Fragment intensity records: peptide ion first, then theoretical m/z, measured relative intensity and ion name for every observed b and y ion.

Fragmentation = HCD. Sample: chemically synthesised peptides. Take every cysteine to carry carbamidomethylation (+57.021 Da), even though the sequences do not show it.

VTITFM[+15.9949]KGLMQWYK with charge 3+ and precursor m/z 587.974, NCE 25
147.113;11 <y1>
201.123;45 <b2>
310.176;3 <y2>
419.231;3 <b7++>
496.255;3 <y3>
600.799;4 <y9++>
624.314;4 <y4>
674.333;18 <y10++>
724.857;73 <y11++>
755.354;5 <y5>
781.399;100 <y12++>
808.404;2 <b13++>
831.923;57 <y13++>
925.460;8 <y7>
1053.555;3 <y8>

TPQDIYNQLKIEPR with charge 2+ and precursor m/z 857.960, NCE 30
175.119;7 <y1>
199.108;11 <b2>
272.172;100 <y2>
327.166;4 <b3>
401.214;36 <y3>
442.193;45 <b4>
499.293;1 <y8++>
514.298;24 <y4>
555.277;22 <b5>
580.825;3 <y9++>
637.367;12 <y10++>
642.393;27 <y5>
694.880;7 <y11++>
718.341;7 <b6>
755.477;16 <y6>
758.910;21 <y12++>
807.436;54 <y13++>
832.384;5 <b7>
883.536;14 <y7>
960.442;5 <b8>
997.579;34 <y8>
1073.526;5 <b9>
1160.642;59 <y9>
1201.621;4 <b10>
1273.726;19 <y10>
1314.705;10 <b11>
1388.753;18 <y11>
1443.748;15 <b12>
1516.812;9 <y12>

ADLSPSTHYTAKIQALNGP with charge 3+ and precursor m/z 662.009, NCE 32
116.071;91 <y1>
173.092;100 <y2>
187.071;61 <b2>
287.135;20 <y3>
300.155;43 <b3>
387.187;34 <b4>
400.219;4 <y4>
405.193;3 <b8++>
471.256;11 <y5>
484.240;3 <b5>
599.315;17 <y6>
656.854;23 <y12++>
693.357;9 <b13++>
750.894;8 <y14++>
757.386;13 <b14++>
792.904;6 <b15++>
799.420;38 <y15++>
809.379;4 <b8>
840.494;6 <y8>
842.936;28 <y16++>
849.446;5 <b16++>
899.478;18 <y17++>
906.468;7 <b17++>
1012.579;8 <y10>
1073.490;9 <b10>
1144.527;7 <b11>
1175.642;5 <y11>
1312.701;11 <y12>

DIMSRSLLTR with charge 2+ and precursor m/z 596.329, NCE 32
175.119;26 <y1>
229.118;15 <b2>
276.167;3 <y2>
360.159;2 <b3>
373.238;1 <y6++>
389.251;2 <y3>
416.754;2 <y7++>
482.274;4 <y8++>
502.335;2 <y4>
509.273;1 <b9++>
538.816;100 <y9++>
589.367;11 <y5>
603.292;3 <b5>
690.324;2 <b6>
803.408;5 <b7>
916.492;9 <b8>
963.540;1 <y8>
1017.540;9 <b9>

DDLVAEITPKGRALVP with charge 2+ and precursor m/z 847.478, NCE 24
116.071;3 <y1>
215.139;3 <y2>
344.145;11 <b3>
443.214;9 <b4>
514.251;6 <b5>
590.856;2 <y11++>
626.375;5 <y12++>
643.293;11 <b6>
675.909;4 <y13++>
732.451;4 <y14++>
740.412;13 <b14++>
756.377;7 <b7>
789.946;100 <b15++>
789.964;100 <y15++>
837.531;13 <y8>
857.425;8 <b8>
938.578;12 <y9>
1051.662;3 <y10>
1180.705;3 <y11>
1251.742;5 <y12>

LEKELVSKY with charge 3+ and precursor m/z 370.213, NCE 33
182.081;47 <y1>
199.108;8 <y3++>
243.134;40 <b2>
310.176;66 <y2>
371.229;20 <b3>
397.208;100 <y3>
400.232;2 <b7++>
433.753;9 <y7++>
496.277;32 <y4>
498.274;5 <y8++>
500.271;54 <b4>
609.361;18 <y5>
613.356;12 <b5>
738.403;18 <y6>
866.498;2 <y7>

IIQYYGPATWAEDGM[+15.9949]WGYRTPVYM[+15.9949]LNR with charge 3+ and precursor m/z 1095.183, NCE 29
175.119;9 <y1>
227.175;31 <b2>
355.234;100 <b3>
518.297;29 <b4>
681.361;8 <b5>
888.421;24 <y14++>
908.466;5 <y7>
1045.975;17 <y17++>
1139.014;14 <y18++>
1189.538;8 <y19++>
1225.057;5 <y20++>
1273.583;32 <y21++>
1302.094;35 <y22++>
1383.626;16 <y23++>
1385.699;6 <y11>
1498.193;7 <b25++>

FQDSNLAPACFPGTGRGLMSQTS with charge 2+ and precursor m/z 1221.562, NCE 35
276.134;26 <b2>
391.161;18 <b3>
478.193;12 <b4>
592.236;5 <b5>
705.320;8 <b6>
776.357;5 <b7>
936.457;10 <y9>
944.447;5 <b9>
1037.504;5 <y10>
1094.526;6 <y11>
1191.579;63 <y12>
1338.647;18 <y13>
1498.678;11 <y14>
1569.715;7 <y15>
1666.768;100 <y16>
1737.805;26 <y17>
1850.889;5 <y18>

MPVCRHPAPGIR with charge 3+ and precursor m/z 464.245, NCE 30
175.119;9 <y1>
221.642;5 <y4++>
229.101;1 <b2>
305.687;13 <y6++>
328.169;2 <b3>
345.224;2 <y3>
391.183;4 <b6++>
439.710;4 <b7++>
442.277;50 <y4>
452.267;1 <y8++>
475.228;7 <b8++>
513.314;4 <y5>
532.283;18 <y9++>
552.266;1 <b10++>
581.817;34 <y10++>
608.808;2 <b11++>
610.367;17 <y6>
630.343;100 <y11++>
644.301;5 <b5>
747.426;3 <y7>
781.360;12 <b6>

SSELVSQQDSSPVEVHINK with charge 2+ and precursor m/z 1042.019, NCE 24
261.156;48 <y2>
304.114;36 <b3>
374.240;31 <y3>
417.198;95 <b4>
511.299;100 <y4>
516.266;85 <b5>
603.298;16 <b6>
610.367;39 <y5>
731.357;18 <b7>
739.410;22 <y6>
784.389;55 <y14++>
833.923;29 <y15++>
859.416;13 <b8>
890.465;26 <y16++>
935.531;65 <y8>
954.987;16 <y17++>
968.966;11 <b18++>
974.443;21 <b9>
1022.563;25 <y9>
1061.475;11 <b10>
1109.595;50 <y10>
1148.507;13 <b11>
1224.622;49 <y11>
1352.680;34 <y12>
1473.670;8 <b14>
1480.739;23 <y13>
1567.771;89 <y14>
1572.739;11 <b15>
1666.839;17 <y15>
1709.798;17 <b16>
1822.882;11 <b17>